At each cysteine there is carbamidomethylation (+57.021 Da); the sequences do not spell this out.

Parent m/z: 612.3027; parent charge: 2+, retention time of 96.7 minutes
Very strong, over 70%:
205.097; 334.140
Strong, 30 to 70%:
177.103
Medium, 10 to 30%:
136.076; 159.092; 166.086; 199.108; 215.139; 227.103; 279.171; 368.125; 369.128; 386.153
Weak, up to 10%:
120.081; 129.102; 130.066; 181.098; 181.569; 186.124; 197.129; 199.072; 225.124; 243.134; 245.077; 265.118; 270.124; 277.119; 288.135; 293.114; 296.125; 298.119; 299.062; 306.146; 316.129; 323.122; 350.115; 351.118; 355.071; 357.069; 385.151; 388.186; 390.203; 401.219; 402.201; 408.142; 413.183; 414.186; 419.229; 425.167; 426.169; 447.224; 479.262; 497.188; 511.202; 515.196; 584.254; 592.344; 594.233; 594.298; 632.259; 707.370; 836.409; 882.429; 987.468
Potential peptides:
1. [-17.0265]-QLYEDIGKGAF 90%
Modified residues: cyclisation to pyroglutamate on the N-terminus
Molecular formula: C57H82N12O18
Monoisotopic mass: 1222.5870 Da
Error: +3.1 ppm
Matched intensity: 11%
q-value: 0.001
Organism: Homo sapiens
Neutral mass: 1222.591 Da
Residues the ladder does not order: Q1-L2, G7-G9
Annotation: 120.08 is immonium F | 136.08 is immonium Y | 166.09 is y1 | 197.13 is a2 | 225.12 is b2 | 388.19 is b3 | 479.26 is y5 | 592.34 is y6 | 632.26 is b5 | 707.37 is y7 | 836.41 is y8 | 987.47 is b9

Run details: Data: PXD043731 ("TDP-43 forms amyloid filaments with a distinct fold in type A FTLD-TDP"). Sample: Homo sapiens. Peptides were generated by digestion with chymotrypsin. The fragmentation method was HCD, and the measurements were made on Orbitrap Eclipse.